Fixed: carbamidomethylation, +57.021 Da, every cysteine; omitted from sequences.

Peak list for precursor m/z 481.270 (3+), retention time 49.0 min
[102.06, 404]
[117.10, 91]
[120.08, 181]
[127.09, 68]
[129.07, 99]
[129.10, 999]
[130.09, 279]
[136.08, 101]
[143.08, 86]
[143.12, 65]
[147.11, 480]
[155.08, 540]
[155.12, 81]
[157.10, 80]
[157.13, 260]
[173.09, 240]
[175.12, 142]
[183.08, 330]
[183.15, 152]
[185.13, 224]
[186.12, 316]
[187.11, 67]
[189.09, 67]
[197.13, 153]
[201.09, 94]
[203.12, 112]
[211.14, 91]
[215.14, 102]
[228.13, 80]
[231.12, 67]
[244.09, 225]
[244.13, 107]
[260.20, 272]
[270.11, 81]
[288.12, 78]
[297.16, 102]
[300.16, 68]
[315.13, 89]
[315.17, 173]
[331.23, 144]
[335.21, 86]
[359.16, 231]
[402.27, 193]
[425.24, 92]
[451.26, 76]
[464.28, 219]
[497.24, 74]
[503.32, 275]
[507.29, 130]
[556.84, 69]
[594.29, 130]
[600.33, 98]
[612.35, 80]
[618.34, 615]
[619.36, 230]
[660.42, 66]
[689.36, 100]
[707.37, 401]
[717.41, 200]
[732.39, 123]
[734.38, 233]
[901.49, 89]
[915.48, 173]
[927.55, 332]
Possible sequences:
- EAEGKPLVDTAALK: 99%
Formula: C63H108N16O22; Calculated monoisotopic mass: 1440.7824 Da; Explained intensity: 68%; Neutral mass: 1440.788 Da; Residues the ladder does not order: E1-A2, G4-K5, P6-L7
What each peak is:
102.06 → a1
129.10 → y1-H2O
130.09 → y1-NH3
143.08 → int(AA)
147.11 → y1
157.13 → int(AL-CO)
173.09 → a2
183.08 → b2-H2O
183.15 → int(PL-CO)
185.13 → int(AL)
186.12 → int(GK)
201.09 → b2
211.14 → int(PL)
244.13 → int(TAA)
260.20 → y2
270.11 → int(DTA-H2O)
288.12 → int(DTA)
297.16 → int(EGK-H2O)
315.17 → int(EGK)
331.23 → y3
359.16 → int(DTAA)
402.27 → y4
425.24 → int(PLVD)
464.28 → y9²⁺
497.24 → b5-H2O
503.32 → y5
556.84 → y11²⁺
594.29 → b6-H2O
600.33 → y6-H2O
612.35 → y12-H2O²⁺
618.34 → y6
707.37 → b7-H2O
717.41 → y7
927.55 → y9

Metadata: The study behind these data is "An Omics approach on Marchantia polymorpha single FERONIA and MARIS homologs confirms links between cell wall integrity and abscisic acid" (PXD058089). Sampled organism(s): Marchantia polymorpha. Experimental condition: run type: fraction series; material: thallus with rhizoids; pooled conditions: Tak-1, Tak-2, Mpfer-1, Mpmri-1; extract: strong cation exchange fractionation; fraction: SCX fraction 6. Proteins were digested with trypsin. The peptide ions were fragmented by HCD; the mass spectrometer was Q Exactive Plus.